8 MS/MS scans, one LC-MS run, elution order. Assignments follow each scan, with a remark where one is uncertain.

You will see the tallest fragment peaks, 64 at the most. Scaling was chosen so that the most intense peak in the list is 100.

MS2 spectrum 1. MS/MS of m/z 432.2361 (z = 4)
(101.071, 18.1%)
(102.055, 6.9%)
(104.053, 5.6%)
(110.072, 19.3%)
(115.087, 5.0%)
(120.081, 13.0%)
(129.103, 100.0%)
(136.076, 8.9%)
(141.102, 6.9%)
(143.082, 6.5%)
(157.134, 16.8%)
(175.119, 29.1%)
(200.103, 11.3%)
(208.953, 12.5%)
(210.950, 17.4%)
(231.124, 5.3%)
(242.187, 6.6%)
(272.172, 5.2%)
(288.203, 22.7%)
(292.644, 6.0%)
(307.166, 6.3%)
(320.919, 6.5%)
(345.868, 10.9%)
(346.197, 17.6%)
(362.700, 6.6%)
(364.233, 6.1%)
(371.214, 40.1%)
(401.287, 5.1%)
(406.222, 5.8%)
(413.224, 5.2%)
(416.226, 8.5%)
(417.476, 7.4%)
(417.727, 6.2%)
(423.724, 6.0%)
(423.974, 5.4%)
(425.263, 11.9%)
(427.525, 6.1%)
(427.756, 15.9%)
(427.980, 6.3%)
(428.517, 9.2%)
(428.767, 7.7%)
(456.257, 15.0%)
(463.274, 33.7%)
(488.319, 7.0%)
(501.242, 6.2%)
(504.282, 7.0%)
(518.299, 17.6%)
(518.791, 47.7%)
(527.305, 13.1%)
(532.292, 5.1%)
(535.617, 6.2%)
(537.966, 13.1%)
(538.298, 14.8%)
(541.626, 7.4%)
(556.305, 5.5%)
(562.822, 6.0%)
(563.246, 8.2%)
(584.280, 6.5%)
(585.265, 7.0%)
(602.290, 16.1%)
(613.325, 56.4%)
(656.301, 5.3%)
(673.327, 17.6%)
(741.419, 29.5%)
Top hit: NTRETAQAIKGMHIR, probability 99%
Identified fragments: [(613.325, "y5"), (518.791, "y9-NH3^2+"), (371.214, "y6^2+"), (463.274, "y8^2+"), (741.419, "y6"), (175.119, "y1"), (288.203, "y2"), (110.072, "immonium H"), (101.071, "immonium Q"), (673.327, "b6"), (602.290, "b5"), (427.756, "y7^2+"), (538.298, "y14^3+ isotope"), (537.966, "y14^3+"), (527.305, "y9^2+"), (425.263, "y3"), (200.103, "AQ internal"), (585.265, "b5-NH3"), (504.282, "y13^3+"), (102.055, "immonium E"), (362.700, "y6-NH3^2+"), (242.187, "IK internal"), (584.280, "b5-H2O"), (427.980, "p-NH3^4+"), (307.166, "y5^2+"), (501.242, "b4"), (292.644, "b5-H2O^2+"), (562.822, "y10^2+"), (104.053, "immonium M"), (556.305, "y4"), (656.301, "b6-NH3")]

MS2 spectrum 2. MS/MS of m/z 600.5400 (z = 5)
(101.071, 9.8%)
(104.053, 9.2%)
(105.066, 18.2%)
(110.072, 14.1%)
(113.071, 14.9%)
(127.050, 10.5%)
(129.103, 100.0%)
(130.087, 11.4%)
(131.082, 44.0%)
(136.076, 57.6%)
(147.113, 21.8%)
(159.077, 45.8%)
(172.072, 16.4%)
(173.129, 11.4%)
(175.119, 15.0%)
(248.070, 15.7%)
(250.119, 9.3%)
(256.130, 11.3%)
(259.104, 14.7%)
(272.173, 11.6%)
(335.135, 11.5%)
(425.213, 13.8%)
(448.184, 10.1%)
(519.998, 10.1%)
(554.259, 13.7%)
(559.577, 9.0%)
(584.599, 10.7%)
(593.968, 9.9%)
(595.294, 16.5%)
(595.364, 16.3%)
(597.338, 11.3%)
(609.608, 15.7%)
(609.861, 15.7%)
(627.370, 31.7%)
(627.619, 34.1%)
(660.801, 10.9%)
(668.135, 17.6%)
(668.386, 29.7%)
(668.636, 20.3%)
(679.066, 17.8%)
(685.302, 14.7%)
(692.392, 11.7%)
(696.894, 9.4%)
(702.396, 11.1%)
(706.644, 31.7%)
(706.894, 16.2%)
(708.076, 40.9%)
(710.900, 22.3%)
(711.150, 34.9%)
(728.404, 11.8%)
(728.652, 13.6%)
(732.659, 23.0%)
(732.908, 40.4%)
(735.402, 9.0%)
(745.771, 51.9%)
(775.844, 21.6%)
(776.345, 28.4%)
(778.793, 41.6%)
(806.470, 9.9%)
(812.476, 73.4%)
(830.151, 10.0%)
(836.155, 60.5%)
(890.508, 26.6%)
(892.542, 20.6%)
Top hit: ASGNYATVISHNPETKKTRVKLPSGSKK, probability 90%
Identified fragments: [(129.103, "y1-H2O"), (812.476, "y22^3+"), (836.155, "y23^3+"), (136.076, "immonium Y"), (745.771, "y20^3+"), (159.077, "b2"), (131.082, "a2"), (778.793, "y21^3+"), (708.076, "y19^3+"), (890.508, "y24^3+"), (147.113, "y1"), (892.542, "y16^2+"), (679.066, "y18^3+"), (595.364, "y16^3+"), (259.104, "SGN internal"), (110.072, "immonium H"), (335.135, "GNY internal"), (130.087, "y1-NH3"), (519.998, "y14^3+")]

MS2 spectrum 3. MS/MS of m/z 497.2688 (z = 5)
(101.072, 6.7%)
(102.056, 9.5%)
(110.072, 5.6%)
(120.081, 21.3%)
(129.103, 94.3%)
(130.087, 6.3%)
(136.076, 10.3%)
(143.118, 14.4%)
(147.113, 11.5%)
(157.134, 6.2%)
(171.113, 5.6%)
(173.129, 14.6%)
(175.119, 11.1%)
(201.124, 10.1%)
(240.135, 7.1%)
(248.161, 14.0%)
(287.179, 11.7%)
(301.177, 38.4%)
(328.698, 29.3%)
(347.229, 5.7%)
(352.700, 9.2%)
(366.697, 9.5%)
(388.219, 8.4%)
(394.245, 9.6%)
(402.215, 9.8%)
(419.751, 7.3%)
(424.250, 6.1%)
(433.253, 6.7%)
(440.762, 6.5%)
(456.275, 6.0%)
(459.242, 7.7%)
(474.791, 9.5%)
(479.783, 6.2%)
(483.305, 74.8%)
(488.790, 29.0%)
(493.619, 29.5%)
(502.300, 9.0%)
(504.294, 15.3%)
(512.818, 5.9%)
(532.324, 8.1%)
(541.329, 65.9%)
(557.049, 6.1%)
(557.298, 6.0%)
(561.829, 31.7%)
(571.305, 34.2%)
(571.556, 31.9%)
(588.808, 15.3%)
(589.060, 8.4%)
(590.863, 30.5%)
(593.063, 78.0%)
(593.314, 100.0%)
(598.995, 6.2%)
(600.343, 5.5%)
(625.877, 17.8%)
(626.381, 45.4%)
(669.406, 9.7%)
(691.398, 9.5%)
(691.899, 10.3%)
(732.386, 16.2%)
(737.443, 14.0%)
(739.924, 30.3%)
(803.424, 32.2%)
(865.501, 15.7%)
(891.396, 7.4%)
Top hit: ISGGNDKQGFPMKQGVLTHGRVR, probability 90%
Identified fragments: [(561.829, "y10^2+"), (739.924, "y13^2+"), (493.619, "y13^3+"), (488.790, "y9-H2O^2+"), (120.081, "immonium F"), (625.877, "y11^2+"), (173.129, "a2"), (175.119, "y1"), (691.899, "y12^2+ isotope"), (201.124, "b2"), (691.398, "y12^2+"), (419.751, "y7^2+"), (240.135, "b3-H2O"), (101.072, "immonium Q"), (110.072, "immonium H")]
Probably co-isolated: ALRYPMAVGLNKGHKVTK, 4+, precursor 496.54. Ions: y1 147.113, y2 248.161, y3 347.229, b4 504.294, y6 669.406, b6 732.386, b7 803.424

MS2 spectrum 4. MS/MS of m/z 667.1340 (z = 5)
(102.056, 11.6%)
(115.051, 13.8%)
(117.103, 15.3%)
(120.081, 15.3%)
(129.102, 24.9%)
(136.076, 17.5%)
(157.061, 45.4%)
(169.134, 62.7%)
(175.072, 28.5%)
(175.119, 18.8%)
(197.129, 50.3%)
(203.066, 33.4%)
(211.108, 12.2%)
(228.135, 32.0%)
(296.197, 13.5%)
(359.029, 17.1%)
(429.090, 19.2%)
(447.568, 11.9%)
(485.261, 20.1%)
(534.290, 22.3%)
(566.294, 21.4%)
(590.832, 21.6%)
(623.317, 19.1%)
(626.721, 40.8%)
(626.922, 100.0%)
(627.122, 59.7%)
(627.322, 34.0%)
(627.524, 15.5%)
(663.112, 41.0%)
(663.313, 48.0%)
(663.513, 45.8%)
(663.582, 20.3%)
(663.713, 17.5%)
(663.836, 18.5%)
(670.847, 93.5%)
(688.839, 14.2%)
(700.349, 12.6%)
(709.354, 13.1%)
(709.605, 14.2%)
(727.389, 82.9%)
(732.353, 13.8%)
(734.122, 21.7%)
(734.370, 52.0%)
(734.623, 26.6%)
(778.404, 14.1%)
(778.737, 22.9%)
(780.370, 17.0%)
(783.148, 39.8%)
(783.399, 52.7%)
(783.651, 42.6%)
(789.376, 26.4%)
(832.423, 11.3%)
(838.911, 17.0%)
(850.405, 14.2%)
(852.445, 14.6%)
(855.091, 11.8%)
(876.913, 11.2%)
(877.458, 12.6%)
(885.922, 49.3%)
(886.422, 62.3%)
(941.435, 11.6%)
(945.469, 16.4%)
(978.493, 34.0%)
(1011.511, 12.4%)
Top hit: SDPVVSYRETVSEESNVLC[+57.0215]LSKSPNKHNR, probability 90%
Identified fragments: [(626.922, "y27^5+ isotope"), (670.847, "y11^2+"), (727.389, "y12^2+"), (627.122, "y27^5+ 2nd isotope"), (626.721, "y27^5+"), (978.493, "y25^3+"), (627.322, "y27^5+ 3rd isotope"), (203.066, "b2"), (175.072, "a2"), (534.290, "y9^2+"), (590.832, "y10^2+"), (485.261, "y12^3+"), (175.119, "y1"), (136.076, "immonium Y"), (945.469, "y24^3+"), (852.445, "y7"), (296.197, "PVV internal"), (877.458, "y15^2+"), (700.349, "y18^3+"), (1011.511, "y26^3+"), (447.568, "y11^3+"), (102.056, "immonium E")]

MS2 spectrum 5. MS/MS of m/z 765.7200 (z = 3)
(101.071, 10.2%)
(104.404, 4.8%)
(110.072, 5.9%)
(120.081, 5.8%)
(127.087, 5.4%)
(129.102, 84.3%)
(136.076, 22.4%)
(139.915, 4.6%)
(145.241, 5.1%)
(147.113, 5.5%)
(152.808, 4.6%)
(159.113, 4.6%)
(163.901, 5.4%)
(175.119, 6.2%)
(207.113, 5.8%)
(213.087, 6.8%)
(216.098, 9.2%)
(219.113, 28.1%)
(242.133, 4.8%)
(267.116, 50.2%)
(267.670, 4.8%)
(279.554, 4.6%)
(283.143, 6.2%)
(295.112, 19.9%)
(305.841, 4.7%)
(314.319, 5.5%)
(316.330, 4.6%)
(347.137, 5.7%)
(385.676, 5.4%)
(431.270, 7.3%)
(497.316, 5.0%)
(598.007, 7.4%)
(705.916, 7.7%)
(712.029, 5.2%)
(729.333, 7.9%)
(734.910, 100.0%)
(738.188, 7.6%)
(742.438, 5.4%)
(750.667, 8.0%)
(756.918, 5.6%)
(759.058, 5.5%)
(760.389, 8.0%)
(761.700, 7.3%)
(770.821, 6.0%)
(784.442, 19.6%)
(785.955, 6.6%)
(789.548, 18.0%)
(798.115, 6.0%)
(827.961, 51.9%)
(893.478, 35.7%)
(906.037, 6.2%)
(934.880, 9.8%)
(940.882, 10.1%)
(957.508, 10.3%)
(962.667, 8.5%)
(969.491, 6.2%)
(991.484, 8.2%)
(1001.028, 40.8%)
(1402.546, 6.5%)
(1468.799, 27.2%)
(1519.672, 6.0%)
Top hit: YMSQMSVPEQAELEKLKQR, probability 90%
Identified fragments: [(734.910, "y12^2+"), (827.961, "y14^2+"), (267.116, "a2"), (1001.028, "y17^2+"), (893.478, "y15^2+"), (1468.799, "y12"), (136.076, "immonium Y"), (295.112, "b2"), (784.442, "y13^2+"), (957.508, "y16^2+"), (101.071, "immonium Q"), (216.098, "SQ internal"), (431.270, "y3"), (175.119, "y1"), (347.137, "MSQ internal")]

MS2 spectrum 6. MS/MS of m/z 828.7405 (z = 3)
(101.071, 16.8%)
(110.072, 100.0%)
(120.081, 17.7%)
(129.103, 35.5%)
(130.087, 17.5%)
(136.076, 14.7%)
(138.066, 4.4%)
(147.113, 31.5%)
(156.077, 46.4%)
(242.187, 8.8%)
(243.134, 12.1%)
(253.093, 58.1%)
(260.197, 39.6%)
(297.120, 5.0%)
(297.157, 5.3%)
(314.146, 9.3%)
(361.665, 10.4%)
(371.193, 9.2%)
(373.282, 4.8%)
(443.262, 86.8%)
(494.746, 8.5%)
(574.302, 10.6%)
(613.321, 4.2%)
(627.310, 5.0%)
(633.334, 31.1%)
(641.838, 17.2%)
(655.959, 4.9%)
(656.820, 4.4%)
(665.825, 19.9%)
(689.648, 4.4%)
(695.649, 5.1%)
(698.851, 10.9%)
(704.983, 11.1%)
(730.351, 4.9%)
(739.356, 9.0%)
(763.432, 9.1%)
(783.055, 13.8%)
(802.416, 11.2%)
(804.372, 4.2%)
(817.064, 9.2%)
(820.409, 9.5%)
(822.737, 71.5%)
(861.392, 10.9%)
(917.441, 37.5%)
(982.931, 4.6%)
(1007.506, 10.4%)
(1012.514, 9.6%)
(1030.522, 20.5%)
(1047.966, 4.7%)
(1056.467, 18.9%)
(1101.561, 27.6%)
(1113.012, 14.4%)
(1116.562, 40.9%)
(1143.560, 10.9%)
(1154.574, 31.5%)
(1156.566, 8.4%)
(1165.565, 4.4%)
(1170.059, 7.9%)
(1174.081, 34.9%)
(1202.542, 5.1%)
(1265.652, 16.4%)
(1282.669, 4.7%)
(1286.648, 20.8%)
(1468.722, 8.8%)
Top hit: HN[+0.9840]GTGGKSIYGEKFEDENFILK, probability 99%
Identified fragments: [(110.072, "immonium H"), (822.737, "p-H2O^3+"), (253.093, "b2"), (1116.562, "y20^2+"), (260.197, "y2"), (129.103, "y1-H2O"), (1174.081, "y21^2+"), (147.113, "y1"), (1154.574, "y9"), (665.825, "b13^2+"), (1056.467, "b19^2+"), (120.081, "immonium F"), (130.087, "y1-NH3"), (641.838, "y10^2+"), (1265.652, "y10-NH3"), (136.076, "immonium Y"), (1113.012, "b20^2+"), (783.055, "y21^3+"), (861.392, "b16^2+"), (1007.506, "y8"), (361.665, "b8-H2O^2+"), (763.432, "y6"), (739.356, "b14^2+"), (242.187, "y2-H2O"), (1468.722, "y12"), (1202.542, "b12"), (730.351, "b14-H2O^2+"), (373.282, "y3"), (1047.966, "b19-NH3^2+"), (1282.669, "y10"), (982.931, "b18^2+"), (1165.565, "y21-NH3^2+"), (656.820, "b13-H2O^2+")]

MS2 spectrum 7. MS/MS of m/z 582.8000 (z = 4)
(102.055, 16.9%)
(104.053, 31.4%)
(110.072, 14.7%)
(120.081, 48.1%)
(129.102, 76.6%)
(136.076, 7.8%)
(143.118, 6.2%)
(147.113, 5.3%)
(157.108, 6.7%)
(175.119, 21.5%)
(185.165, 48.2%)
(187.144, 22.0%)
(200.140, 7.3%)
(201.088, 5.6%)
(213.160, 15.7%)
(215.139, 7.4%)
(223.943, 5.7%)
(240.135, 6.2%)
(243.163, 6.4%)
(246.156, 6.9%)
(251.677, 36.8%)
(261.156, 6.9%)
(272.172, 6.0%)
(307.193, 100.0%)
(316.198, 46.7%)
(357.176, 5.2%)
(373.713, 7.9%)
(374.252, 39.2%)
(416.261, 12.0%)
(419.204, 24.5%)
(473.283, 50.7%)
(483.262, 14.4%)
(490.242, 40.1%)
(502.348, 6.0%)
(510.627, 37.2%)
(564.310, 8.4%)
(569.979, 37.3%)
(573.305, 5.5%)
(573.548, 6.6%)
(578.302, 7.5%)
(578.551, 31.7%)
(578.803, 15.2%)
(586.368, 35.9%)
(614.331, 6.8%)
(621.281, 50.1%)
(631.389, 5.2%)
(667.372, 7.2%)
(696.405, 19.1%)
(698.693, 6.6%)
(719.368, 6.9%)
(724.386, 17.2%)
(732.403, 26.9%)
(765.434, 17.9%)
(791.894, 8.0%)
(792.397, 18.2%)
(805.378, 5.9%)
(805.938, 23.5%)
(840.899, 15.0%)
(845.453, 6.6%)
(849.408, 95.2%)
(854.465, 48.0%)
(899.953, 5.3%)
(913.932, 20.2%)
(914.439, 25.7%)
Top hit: RFDAMPFTLRAFEDEKKAR, probability 90%
Identified fragments: [(307.193, "y5-H2O^2+"), (849.408, "b14^2+"), (621.281, "b5"), (120.081, "immonium F"), (854.465, "y14^2+"), (316.198, "y5^2+"), (490.242, "b4"), (374.252, "y3"), (569.979, "y14^3+"), (251.677, "y4^2+"), (578.551, "p-NH3^4+"), (104.053, "immonium M"), (732.403, "y12^2+"), (914.439, "b15^2+ isotope"), (419.204, "b3"), (805.938, "y13^2+"), (187.144, "TL-CO internal"), (175.119, "y1"), (913.932, "b15^2+"), (102.055, "immonium E"), (578.803, "p-NH3^4+ isotope"), (840.899, "b14-NH3^2+"), (791.894, "b13^2+"), (373.713, "y6^2+"), (578.302, "p-H2O^4+"), (215.139, "TL internal"), (200.140, "KA internal"), (246.156, "y2"), (157.108, "y1-H2O"), (845.453, "y14-H2O^2+"), (243.163, "y4-NH3^2+"), (502.348, "y4"), (631.389, "y5")]

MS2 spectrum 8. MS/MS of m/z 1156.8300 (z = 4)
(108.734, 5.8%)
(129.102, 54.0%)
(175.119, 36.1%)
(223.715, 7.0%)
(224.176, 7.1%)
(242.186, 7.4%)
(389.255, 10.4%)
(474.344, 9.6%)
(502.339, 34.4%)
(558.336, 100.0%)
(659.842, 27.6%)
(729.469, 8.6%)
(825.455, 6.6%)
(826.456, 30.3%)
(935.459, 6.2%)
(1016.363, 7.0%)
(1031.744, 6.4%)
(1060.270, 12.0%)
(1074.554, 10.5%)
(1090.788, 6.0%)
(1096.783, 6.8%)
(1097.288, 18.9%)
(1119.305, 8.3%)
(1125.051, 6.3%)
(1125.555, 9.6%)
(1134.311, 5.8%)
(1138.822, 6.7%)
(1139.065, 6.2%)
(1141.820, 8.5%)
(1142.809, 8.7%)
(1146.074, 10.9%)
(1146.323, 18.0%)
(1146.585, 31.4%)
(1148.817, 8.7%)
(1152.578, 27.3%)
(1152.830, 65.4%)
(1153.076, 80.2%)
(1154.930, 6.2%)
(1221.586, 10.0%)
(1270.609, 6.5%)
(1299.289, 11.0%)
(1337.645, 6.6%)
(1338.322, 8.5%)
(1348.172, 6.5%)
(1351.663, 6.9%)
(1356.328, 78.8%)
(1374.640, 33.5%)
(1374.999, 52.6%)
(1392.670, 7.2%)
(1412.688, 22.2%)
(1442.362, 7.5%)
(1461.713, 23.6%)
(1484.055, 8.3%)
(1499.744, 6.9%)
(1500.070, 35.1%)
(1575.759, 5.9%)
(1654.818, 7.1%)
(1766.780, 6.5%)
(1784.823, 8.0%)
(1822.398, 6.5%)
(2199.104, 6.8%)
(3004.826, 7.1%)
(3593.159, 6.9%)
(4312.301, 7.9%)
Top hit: KLFIGGLSFETTEESLRNYYEQWGKLTDC[+57.0215]VVMRDPASKR, probability 60%
Identified fragments: [(558.336, "y5"), (1153.076, "p-NH3^4+ 2nd isotope"), (1356.328, "b34^3+"), (1152.830, "p-NH3^4+ isotope"), (1374.999, "y35^3+"), (175.119, "y1"), (502.339, "b4"), (659.842, "y11^2+"), (1152.578, "p-NH3^4+"), (1461.713, "y37^3+"), (1412.688, "y36^3+"), (1299.289, "y32^3+"), (389.255, "b3"), (474.344, "a4"), (729.469, "b7"), (1484.055, "b38^3+"), (242.186, "b2"), (224.176, "b2-H2O")]

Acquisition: Organism of origin: Homo sapiens. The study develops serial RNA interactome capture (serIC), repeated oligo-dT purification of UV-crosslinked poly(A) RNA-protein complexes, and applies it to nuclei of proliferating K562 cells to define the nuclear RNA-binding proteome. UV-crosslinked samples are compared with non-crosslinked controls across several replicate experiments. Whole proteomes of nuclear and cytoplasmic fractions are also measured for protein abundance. Proteins were subjected to digestion with trypsin. Method used for fragmentation: HCD.